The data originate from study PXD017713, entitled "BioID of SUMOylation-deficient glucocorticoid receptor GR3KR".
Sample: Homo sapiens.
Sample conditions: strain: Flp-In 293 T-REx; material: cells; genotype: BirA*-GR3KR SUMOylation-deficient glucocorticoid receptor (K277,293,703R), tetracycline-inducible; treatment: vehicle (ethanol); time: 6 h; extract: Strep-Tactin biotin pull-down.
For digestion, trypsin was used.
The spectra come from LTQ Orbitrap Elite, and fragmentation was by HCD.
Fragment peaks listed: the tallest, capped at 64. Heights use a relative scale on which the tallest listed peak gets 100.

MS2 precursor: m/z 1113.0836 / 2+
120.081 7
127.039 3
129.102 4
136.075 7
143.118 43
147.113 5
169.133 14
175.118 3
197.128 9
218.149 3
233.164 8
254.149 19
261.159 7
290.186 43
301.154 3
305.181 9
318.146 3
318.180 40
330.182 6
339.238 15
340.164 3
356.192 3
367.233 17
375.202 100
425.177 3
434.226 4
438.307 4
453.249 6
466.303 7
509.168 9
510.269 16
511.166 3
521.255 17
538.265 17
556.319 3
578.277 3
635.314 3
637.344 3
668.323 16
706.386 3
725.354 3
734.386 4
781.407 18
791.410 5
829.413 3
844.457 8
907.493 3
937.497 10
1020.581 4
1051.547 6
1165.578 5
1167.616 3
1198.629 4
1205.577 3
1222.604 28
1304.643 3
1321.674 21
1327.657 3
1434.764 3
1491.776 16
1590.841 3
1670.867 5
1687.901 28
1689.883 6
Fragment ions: 147.113 (y1) | 218.149 (y2) | 305.181 (y3) | 434.226 (y4) | 521.255 (y5) | 668.323 (y6) | 781.407 (y7) | 937.497 (y9) | 1051.547 (y10) | 1165.578 (y11) | 1222.604 (y12) | 1321.674 (y13) | 1434.764 (y14) | 1491.776 (y15) | 1590.841 (y16) | 1687.901 (y17) | 844.457 (y17^2+) | 318.180 (b2) | 375.202 (b3) | 538.265 (b4) | 635.314 (b5) | 734.386 (b6) | 791.410 (b7) | 129.102 (y1-18) | 1205.577 (y12-17) | 1304.643 (y13-17) | 1670.867 (y17-17) | 143.118 (a1) | 290.186 (a2) | 510.269 (a4) | 706.386 (a6) | 169.133 (int PV-28) | 197.128 (int PV) | 233.164 (int LF-28) | 254.149 (int PVG) | 261.159 (int LF) | 318.146 (int GYP) | 367.233 (int PVGI) | 466.303 (int PVGIV) | 120.081 (imm. F) | 136.075 (imm. Y)
ID: (cam)-IFGYPVGIVGNNGVLFSESAK 0.70